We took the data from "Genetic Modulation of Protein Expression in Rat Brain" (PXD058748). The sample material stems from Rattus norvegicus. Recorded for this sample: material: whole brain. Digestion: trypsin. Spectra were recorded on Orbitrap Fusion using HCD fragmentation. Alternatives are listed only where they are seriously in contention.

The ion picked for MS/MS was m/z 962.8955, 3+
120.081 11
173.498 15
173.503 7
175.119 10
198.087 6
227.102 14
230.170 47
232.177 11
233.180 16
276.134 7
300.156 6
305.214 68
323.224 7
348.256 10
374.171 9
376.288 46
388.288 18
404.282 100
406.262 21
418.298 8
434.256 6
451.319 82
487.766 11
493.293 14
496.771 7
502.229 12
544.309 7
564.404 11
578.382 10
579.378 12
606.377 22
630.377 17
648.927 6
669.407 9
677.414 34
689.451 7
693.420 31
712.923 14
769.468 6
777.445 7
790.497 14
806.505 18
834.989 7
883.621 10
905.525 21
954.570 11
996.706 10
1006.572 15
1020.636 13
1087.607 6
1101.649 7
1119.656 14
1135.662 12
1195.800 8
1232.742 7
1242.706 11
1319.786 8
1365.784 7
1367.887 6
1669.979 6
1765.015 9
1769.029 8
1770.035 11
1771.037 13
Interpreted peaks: 451.32 y1; 883.62 y2; 996.71 y3; 1195.80 y5; 648.93 y6++; 1367.89 y7; 834.99 y10++; 404.28 b1; 630.38 b3; 777.45 b4; 1087.61 b7-H2O; 376.29 a1; 300.16 IGE internal; 374.17 PEF internal; 502.23 PEFQ internal; 120.08 imm. F; 305.21 cleaved tag
Top candidate: (+304.21)-VPEFQSLIGEDATAQLK(+304.21)K(+304.21)
Estimated probability: 99%
Other possibilities: -
Modifications: a TMTpro tag on the N-terminus, a TMTpro tag on K17 and a TMTpro tag on K18
Chemical formula: C112[13C]21H219N25[15N]6O38
Cleavages seen: 10 of 17
Taxon: Rattus norvegicus
Stretches of unproven order: P2-E3, Q5-I8, G9-D11, A14-Q15
Probably mixed in: (+304.21)-TSIAIDTIINQK(+304.21), charge 2, m/z 963.08; its peaks: 493.29 b2; 579.38 y2; 606.38 b3; 677.41 b4; 693.42 y3; 790.50 b5; 806.51 y4; 905.53 b6; 1006.57 b7; 1020.64 y6; 1119.66 b8; 1135.66 y7; 1232.74 b9; 1319.79 y9